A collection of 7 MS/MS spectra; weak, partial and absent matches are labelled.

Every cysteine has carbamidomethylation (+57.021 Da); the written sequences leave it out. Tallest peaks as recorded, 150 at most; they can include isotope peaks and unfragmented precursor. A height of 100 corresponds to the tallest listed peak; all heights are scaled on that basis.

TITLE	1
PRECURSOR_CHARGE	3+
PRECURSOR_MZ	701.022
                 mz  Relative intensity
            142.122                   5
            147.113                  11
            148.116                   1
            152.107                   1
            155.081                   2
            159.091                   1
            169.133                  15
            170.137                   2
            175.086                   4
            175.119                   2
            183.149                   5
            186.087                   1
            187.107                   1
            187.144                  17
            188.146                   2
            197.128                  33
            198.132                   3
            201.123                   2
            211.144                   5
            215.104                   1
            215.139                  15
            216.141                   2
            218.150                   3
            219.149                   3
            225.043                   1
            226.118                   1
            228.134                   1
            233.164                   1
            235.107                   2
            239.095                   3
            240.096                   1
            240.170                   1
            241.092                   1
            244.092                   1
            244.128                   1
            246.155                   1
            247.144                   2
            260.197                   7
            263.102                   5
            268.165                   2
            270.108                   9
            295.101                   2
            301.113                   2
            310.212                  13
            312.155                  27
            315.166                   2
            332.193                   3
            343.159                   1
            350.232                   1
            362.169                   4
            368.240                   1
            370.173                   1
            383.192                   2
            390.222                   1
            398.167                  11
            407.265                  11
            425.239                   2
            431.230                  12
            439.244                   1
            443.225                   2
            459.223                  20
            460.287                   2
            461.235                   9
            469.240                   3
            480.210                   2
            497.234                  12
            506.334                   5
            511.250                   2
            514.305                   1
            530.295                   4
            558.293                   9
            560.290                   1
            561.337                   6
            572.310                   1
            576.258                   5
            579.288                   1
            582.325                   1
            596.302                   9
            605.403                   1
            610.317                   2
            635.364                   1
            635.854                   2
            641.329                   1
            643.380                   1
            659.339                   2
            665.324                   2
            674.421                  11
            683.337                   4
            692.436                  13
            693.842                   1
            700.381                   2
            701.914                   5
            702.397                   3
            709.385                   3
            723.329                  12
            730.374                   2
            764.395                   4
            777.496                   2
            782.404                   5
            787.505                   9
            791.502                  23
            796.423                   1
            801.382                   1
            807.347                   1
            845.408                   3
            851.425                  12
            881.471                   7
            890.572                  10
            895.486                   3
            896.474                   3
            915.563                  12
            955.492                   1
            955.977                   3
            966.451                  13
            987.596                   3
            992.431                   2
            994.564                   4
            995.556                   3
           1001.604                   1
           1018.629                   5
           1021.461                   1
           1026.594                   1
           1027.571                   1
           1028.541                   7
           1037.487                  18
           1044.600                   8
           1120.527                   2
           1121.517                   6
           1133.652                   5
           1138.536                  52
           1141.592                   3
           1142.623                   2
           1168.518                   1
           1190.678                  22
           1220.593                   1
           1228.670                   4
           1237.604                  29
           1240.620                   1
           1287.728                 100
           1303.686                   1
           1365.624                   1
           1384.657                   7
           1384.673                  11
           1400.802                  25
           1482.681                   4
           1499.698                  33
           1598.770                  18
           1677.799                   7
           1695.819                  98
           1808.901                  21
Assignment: VPEARPNSMVVEHPEFLK with a sodium ion in place of a proton (+21.982 Da); the site is not settled
Certainty: possible, 40%
Annotation: 197.128 -> b2, 169.133 -> a2, 851.425 -> b8, 407.265 -> y3, 147.113 -> y1, 461.235 -> y7^2, 558.293 -> y4, 260.197 -> y2, 1677.799 -> b15-NH3, 764.395 -> b7, 198.132 -> b2 13C, 170.137 -> a2 13C, 560.290 -> y9^2, 148.116 -> y1 13C

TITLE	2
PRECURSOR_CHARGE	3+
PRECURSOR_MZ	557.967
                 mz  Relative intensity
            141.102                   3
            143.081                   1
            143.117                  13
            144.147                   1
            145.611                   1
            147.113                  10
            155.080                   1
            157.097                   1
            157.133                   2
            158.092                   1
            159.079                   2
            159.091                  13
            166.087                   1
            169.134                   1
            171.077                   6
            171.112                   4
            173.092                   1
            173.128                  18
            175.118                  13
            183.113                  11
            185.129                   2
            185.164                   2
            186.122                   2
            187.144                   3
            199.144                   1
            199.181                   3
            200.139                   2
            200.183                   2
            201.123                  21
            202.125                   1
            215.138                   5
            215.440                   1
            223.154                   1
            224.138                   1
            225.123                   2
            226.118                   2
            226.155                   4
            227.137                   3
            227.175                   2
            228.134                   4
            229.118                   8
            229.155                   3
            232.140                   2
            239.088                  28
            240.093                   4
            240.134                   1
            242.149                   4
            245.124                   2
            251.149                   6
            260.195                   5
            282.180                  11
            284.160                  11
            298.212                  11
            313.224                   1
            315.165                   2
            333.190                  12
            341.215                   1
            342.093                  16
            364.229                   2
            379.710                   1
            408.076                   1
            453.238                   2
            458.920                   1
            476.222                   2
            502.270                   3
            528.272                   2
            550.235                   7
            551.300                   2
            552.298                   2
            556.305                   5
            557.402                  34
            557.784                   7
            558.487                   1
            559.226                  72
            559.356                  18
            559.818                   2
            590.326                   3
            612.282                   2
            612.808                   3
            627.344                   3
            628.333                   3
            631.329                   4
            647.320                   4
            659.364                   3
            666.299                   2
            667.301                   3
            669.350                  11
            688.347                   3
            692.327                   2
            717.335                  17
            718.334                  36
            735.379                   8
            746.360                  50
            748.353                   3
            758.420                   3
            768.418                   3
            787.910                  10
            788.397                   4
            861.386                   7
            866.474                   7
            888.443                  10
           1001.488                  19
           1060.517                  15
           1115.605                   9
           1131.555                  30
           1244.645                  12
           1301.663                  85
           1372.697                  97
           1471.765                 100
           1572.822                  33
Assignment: VTVAGLAGK[Methyl]DPVQCSR
Certainty: probable, 85%
Cleavages seen: 11 of 15 | Order not shown by the fragments: G8-K9, P11-V12, Q13-S15
Annotation: 1471.765 -> y14, 1372.697 -> y13, 1301.663 -> y12, 746.360 -> y6, 1572.822 -> y15, 1131.555 -> y10, 201.123 -> b2, 173.128 -> a2, 1060.517 -> y9, 143.117 -> internal-VA-CO, 175.118 -> y1, 1244.645 -> y11, 282.180 -> b3-H2O, 183.113 -> b2-H2O, 861.386 -> y7, 550.235 -> y4, 228.134 -> internal-VQ, 242.149 -> internal-AGL, 171.112 -> internal-VA, 157.133 -> internal-LA-CO, 200.139 -> internal-GK[Methyl], 185.129 -> internal-LA, 245.124 -> y2-NH3, 315.165 -> internal-GK[Methyl]D, 341.215 -> internal-VAGL, 158.092 -> y1-NH3, 202.125 -> b2 13C

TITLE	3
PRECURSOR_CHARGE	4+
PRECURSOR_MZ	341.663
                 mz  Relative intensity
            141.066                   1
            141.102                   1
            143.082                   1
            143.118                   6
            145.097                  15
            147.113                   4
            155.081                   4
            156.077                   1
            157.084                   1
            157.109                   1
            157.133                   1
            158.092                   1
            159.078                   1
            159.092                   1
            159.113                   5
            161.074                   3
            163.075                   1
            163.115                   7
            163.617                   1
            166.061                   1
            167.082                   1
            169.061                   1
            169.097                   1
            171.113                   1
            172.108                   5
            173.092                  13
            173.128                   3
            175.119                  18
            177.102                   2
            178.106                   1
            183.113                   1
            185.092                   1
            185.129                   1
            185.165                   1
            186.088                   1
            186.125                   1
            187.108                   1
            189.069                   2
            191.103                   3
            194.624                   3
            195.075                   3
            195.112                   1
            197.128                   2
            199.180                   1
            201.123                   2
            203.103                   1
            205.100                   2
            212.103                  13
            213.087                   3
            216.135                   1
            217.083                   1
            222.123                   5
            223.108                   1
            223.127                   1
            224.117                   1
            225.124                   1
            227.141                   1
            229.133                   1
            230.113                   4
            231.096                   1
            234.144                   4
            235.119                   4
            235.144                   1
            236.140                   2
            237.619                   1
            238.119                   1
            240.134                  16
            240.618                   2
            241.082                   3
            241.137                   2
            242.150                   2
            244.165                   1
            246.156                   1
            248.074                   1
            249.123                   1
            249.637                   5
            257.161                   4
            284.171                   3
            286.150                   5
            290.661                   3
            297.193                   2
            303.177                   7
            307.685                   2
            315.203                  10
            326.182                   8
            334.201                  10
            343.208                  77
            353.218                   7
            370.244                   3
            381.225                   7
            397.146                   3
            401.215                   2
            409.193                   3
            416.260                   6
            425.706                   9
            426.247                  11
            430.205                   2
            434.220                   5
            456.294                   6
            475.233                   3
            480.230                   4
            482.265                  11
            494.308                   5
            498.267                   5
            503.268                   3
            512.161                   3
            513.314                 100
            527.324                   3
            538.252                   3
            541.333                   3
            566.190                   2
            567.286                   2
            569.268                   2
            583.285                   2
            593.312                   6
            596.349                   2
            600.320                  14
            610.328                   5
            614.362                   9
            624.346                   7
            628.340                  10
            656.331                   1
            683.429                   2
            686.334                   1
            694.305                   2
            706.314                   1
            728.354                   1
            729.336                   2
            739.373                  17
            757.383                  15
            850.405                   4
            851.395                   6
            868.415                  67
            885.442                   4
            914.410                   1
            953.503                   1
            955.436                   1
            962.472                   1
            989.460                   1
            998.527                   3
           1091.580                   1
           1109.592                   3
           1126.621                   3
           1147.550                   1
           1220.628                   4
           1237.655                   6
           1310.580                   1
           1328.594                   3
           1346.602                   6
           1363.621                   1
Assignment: not identified

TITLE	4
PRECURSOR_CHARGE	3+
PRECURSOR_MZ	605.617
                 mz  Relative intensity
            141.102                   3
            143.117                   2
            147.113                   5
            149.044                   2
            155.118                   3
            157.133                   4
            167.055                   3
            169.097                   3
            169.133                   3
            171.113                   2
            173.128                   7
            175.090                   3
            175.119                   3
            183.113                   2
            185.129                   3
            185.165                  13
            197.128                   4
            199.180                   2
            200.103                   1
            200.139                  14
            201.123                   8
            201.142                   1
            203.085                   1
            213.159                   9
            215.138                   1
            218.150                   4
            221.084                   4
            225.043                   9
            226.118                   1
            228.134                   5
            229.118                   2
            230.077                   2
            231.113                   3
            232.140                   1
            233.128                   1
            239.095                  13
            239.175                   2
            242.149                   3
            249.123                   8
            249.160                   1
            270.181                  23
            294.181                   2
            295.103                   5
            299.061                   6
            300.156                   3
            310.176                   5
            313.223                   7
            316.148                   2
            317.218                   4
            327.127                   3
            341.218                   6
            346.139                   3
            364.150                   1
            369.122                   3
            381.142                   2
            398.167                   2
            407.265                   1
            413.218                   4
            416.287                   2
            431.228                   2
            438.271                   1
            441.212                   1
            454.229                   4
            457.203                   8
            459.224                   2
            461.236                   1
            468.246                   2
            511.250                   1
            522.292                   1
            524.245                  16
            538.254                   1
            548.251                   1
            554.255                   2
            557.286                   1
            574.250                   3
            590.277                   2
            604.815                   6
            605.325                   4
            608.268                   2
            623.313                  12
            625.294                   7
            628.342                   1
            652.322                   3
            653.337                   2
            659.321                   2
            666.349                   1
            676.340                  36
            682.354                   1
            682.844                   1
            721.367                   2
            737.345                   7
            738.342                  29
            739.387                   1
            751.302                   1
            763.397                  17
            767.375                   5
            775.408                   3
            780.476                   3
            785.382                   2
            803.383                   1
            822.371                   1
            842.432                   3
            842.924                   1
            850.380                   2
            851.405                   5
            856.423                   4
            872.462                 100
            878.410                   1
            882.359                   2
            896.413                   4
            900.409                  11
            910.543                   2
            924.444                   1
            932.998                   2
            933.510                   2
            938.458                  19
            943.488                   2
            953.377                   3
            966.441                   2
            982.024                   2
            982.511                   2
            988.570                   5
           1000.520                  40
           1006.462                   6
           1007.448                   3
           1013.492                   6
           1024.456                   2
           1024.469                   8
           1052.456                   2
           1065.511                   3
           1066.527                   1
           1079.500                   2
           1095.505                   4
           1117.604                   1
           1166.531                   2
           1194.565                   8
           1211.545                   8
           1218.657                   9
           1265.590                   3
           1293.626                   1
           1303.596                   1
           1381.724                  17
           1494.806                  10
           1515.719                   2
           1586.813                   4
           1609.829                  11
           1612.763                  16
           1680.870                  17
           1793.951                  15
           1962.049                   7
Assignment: MAPYQGPDAVPGALDYK with a sodium ion in place of a proton (+21.982 Da) (unlocalised)
Certainty: unlikely, 30%
Other candidates: LSDSGNYTCMAANIVAK (unlikely, 5%)
Annotation (first sequence): 763.397 -> y7, 1612.763 -> y15, 310.176 -> y2, 147.113 -> y1, 175.090 -> a2, 953.377 -> b9, 1052.456 -> b10, 1515.719 -> y14, 1024.456 -> a10, 203.085 -> b2, 666.349 -> y6

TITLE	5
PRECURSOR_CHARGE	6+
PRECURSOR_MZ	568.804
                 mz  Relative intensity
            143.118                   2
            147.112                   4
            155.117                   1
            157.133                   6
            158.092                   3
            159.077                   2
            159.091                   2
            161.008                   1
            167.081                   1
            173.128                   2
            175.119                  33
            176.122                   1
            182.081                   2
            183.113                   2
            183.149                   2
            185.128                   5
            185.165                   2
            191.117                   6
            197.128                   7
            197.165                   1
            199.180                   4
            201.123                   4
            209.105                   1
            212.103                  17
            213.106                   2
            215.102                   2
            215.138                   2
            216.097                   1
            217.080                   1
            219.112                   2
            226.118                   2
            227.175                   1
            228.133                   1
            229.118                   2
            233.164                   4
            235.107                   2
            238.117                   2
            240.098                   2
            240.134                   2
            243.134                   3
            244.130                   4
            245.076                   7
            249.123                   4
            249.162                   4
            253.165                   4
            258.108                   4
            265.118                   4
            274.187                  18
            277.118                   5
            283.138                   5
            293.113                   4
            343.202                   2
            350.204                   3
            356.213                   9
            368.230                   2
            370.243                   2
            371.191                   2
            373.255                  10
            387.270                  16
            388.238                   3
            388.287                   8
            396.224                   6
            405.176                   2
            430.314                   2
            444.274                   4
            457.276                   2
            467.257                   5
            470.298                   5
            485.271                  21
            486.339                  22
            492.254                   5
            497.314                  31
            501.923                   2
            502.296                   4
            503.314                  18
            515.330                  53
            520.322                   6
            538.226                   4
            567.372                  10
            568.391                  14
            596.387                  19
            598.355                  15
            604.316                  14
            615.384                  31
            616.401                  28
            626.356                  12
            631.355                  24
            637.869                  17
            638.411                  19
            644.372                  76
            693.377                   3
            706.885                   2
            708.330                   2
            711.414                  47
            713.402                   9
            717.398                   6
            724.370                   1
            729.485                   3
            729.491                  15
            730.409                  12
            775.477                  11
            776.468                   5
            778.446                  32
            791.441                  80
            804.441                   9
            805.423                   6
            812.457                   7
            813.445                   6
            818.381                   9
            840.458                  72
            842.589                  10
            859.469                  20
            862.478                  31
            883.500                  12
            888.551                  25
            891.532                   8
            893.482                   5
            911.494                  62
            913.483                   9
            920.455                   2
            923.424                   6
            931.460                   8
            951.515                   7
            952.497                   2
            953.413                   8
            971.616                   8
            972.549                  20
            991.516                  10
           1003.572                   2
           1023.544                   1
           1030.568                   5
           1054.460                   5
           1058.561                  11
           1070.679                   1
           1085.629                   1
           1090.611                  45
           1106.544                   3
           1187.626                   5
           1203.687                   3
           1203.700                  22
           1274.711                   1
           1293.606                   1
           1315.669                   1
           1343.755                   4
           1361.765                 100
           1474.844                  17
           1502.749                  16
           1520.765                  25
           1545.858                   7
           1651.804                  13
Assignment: KVADALTNAVAHVDDMPNALSALSDLHAHK[Methyl]LR
Certainty: probable, 85%
Cleavages seen: 17 of 31 | Order not shown by the fragments: K1-A5, A9-D15, P17-A19, A28-H29, K30-L31
Annotation: 1361.765 -> y12, 1090.611 -> y9, 175.119 -> y1, 888.551 -> y7, 1520.765 -> b15, 1203.700 -> y10, 485.271 -> b5, 638.411 -> y5, 637.869 -> y11^2, 1474.844 -> y13, 1502.749 -> b15-H2O, 598.355 -> b6, 1651.804 -> b16, 396.224 -> b4-H2O, 813.445 -> b8, 283.138 -> internal-PNA, 467.257 -> b5-H2O, 1343.755 -> y12-H2O, 502.296 -> y8^2, 258.108 -> internal-ADA, 158.092 -> y1-NH3, 388.238 -> y6^2, 350.204 -> b7^2, 430.314 -> y3, 457.276 -> a5, 371.191 -> internal-ADAL, 1003.572 -> y8, 176.122 -> y1 13C

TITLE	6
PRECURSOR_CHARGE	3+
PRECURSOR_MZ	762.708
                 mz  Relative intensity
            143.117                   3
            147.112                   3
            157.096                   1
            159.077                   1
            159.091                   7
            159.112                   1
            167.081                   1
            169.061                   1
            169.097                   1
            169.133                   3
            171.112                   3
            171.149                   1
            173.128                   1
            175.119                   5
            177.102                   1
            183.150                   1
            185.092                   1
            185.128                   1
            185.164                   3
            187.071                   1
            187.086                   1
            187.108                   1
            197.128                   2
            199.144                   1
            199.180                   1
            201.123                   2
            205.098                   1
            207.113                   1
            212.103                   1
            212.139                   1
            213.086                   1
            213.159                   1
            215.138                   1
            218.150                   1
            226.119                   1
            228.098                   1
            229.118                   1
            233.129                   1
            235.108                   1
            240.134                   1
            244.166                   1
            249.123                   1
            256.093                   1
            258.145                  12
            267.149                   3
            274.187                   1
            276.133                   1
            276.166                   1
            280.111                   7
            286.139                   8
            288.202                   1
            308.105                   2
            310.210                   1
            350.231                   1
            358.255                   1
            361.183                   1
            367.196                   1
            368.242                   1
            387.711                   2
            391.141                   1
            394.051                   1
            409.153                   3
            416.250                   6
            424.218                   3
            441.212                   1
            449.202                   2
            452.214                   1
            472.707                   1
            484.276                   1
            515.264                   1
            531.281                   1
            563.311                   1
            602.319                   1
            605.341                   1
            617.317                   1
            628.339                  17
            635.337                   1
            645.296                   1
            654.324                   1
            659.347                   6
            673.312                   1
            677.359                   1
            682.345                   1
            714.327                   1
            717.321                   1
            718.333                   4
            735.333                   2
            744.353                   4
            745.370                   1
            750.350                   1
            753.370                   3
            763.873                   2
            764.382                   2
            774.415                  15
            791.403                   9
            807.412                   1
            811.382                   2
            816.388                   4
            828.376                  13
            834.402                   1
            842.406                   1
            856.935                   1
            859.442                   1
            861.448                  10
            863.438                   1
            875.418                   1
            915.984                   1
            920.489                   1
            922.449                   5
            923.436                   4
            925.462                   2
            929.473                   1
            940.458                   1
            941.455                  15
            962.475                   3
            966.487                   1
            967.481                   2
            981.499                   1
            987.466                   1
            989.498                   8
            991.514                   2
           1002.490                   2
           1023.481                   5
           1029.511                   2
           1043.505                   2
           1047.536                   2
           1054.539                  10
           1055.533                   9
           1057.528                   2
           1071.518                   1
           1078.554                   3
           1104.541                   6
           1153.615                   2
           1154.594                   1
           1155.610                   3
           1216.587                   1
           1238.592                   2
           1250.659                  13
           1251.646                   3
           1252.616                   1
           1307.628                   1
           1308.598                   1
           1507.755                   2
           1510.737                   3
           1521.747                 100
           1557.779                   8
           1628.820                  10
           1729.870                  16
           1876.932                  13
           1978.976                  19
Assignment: EAELLEPLMPAIRACLEHR, carrying a calcium ion in place of two protons (+37.947 Da) at an undetermined site
Certainty: unlikely, 25%
Annotation: 941.455 -> y7, 1054.539 -> y8, 175.119 -> y1, 922.449 -> y15^2, 923.436 -> b16^2, 1043.505 -> y17^2, 714.327 -> y5, 212.103 -> y3-H2O^2, 441.212 -> y3

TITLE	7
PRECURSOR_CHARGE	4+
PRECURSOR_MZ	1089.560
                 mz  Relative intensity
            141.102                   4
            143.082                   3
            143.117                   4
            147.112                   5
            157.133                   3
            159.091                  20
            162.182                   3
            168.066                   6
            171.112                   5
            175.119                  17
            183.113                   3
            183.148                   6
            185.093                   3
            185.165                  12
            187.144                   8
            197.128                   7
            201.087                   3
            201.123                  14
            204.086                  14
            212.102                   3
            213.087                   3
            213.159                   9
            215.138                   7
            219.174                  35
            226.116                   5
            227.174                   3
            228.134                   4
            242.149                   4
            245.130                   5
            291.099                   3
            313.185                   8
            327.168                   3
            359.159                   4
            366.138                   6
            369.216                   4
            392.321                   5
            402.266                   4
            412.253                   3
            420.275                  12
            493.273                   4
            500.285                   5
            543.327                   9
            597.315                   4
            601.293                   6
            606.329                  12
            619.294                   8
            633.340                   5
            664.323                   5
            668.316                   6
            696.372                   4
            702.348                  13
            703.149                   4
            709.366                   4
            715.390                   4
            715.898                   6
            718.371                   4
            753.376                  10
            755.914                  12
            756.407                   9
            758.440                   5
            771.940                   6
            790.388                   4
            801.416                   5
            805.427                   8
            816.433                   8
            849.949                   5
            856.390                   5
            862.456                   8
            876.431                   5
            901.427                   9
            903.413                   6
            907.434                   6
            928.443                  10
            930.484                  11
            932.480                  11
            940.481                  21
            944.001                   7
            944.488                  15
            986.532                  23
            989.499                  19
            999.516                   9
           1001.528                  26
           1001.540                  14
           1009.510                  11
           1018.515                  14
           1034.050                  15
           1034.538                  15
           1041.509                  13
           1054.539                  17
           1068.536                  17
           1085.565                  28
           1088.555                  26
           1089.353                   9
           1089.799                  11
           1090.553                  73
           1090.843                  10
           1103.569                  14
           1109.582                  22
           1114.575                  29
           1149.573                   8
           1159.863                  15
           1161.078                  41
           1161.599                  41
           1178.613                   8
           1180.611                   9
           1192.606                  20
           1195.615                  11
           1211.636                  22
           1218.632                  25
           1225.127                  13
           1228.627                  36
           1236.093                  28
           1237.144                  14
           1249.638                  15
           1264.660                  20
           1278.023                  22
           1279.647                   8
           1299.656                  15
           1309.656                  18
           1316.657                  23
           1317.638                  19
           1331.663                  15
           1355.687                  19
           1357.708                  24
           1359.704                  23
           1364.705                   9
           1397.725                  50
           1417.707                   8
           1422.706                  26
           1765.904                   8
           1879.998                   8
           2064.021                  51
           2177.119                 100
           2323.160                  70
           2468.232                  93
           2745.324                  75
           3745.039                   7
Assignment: AVVHTHLLNPEWLVNYFGSLSVEDSLECLRAMLSANIR at M+1
Certainty: probable, 90%
Cleavages seen: 14 of 37 | Order not shown by the fragments: A1-V2, V3-H4, T5-L7, L8-N9, P10-E11, G18-S19, S21-I37
Annotation: 2177.119 -> y19, 2468.232 -> y22, 2745.324 -> y24, 2064.021 -> y18, 1397.725 -> b12, 1161.078 -> y21^2, 1422.706 -> y25^2, 1316.657 -> y34^3, 1211.636 -> b11, 159.091 -> immonium W, 175.119 -> y1, 755.914 -> b13^2, 606.329 -> b11^2, 1180.611 -> b21-H2O^2, 862.456 -> b15^2, 944.001 -> b16^2, 758.440 -> b7, 171.112 -> b2, 493.273 -> b9^2, 143.117 -> a2, 597.315 -> b11-H2O^2

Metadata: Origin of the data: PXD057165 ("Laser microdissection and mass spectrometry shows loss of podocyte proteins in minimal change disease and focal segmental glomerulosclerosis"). The sample was prepared from Homo sapiens. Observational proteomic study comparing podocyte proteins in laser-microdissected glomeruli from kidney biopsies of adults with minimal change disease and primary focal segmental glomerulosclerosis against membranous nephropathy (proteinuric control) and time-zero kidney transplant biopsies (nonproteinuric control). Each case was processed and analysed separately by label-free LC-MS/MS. Digested with trypsin. Run on Q Exactive.